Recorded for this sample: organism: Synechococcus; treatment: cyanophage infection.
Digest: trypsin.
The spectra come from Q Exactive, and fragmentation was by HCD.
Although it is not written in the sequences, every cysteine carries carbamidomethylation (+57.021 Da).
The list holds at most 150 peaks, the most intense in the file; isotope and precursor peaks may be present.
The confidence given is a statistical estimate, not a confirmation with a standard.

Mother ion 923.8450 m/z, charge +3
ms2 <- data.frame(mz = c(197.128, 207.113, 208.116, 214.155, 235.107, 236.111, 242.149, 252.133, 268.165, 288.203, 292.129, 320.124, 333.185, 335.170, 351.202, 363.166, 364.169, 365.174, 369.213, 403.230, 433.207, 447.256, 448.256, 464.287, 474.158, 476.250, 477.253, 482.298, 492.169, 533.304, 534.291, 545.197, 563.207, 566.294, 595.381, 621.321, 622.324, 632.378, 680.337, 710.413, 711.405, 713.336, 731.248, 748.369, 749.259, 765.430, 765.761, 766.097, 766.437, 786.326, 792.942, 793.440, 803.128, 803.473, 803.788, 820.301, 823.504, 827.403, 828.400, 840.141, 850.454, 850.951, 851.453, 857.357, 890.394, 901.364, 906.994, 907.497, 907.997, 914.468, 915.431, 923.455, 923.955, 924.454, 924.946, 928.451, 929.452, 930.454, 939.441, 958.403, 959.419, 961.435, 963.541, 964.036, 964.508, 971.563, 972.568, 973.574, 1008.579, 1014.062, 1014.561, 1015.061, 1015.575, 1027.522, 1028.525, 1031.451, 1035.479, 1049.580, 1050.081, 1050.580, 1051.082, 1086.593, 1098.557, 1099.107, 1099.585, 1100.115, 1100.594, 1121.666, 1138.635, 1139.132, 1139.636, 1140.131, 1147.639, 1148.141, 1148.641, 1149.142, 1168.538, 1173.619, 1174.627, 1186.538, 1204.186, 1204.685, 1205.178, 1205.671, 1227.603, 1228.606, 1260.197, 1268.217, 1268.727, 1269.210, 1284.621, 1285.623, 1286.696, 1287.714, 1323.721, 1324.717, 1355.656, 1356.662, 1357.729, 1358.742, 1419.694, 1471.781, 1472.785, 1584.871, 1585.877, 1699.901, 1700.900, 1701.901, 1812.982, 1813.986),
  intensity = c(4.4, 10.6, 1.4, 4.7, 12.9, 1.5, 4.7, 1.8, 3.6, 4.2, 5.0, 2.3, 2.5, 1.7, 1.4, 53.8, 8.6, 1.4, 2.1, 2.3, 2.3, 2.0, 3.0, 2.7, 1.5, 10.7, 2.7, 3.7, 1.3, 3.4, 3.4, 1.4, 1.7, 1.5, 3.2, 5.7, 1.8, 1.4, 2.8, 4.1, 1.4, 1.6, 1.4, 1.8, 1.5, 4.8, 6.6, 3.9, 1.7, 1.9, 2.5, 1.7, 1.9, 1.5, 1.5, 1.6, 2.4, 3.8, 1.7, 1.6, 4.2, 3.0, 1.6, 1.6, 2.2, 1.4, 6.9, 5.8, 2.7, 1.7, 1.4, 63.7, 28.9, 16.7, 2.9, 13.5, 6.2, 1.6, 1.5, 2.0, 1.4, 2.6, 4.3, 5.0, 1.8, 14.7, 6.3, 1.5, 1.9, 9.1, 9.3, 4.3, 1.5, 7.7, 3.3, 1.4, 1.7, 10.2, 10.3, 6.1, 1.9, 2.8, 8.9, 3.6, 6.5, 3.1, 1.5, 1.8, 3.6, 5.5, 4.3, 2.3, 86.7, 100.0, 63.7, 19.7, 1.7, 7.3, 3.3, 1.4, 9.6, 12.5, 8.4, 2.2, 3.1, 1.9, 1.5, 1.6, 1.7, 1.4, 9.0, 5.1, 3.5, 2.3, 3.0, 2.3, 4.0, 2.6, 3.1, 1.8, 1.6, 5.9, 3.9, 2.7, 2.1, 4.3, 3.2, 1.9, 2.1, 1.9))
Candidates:
1) AYQLPVATLIDINAISDPNKVTVGTR (prob. 0.99)
Precursor error: +2.1 ppm | Share of listed intensity explained: 67% | Backbone bonds with an ion: 19 of 25 | Observed mass: 2768.513 Da | Residues whose order the peaks leave open: A1-Y2, P18-K20, T22-V23, G24-R26
Matched peaks: 197.128: PV internal, 207.113: a2, 208.116: a2 13C, 214.155: QL-CO internal, 235.107: b2, 236.111: b2 13C, 242.149: QL internal, 268.165: PVA internal, 292.129: YQ internal, 333.185: y3, 335.170: a3, 363.166: b3, 364.169: b3 13C, 365.174: b3 13C2, 369.213: PVAT internal, 448.256: a4, 476.250: b4, 477.253: b4 13C, 482.298: PVATL internal, 533.304: y5, 595.381: PVATLI internal, 632.378: y6, 792.942: y15++, 793.440: y15++ 13C, 803.128: y23+++, 850.454: y16++, 850.951: y16++ 13C, 851.453: y16++ 13C2, 906.994: y17++, 907.497: y17++ 13C, 907.997: y17++ 13C2, 963.541: y18++, 964.036: y18++ 13C, 971.563: y9, 972.568: y9 13C, 973.574: y9 13C2, 1014.062: y19++, 1014.561: y19++ 13C, 1015.061: y19++ 13C2, 1049.580: y20++, 1050.081: y20++ 13C, 1050.580: y20++ 13C2, 1051.082: y20++ 13C3, 1086.593: y10, 1099.107: y21++, 1138.635: y22-H2O++, 1139.132: y22-NH3++, 1139.636: y22-NH3++ 13C, 1140.131: y22-NH3++ 13C2, 1147.639: y22++, 1148.141: y22++ 13C, 1148.641: y22++ 13C2, 1149.142: y22++ 13C3, 1173.619: y11, 1174.627: y11 13C, 1204.186: y23++, 1204.685: y23++ 13C, 1205.178: y23++ 13C2, 1205.671: y23++ 13C3, 1268.217: y24++, 1268.727: y24++ 13C, 1286.696: y12, 1357.729: y13, 1358.742: y13 13C, 1471.781: y14, 1472.785: y14 13C, 1584.871: y15, 1585.877: y15 13C, 1699.901: y16, 1700.900: y16 13C, 1701.901: y16 13C2, 1812.982: y17, 1813.986: y17 13C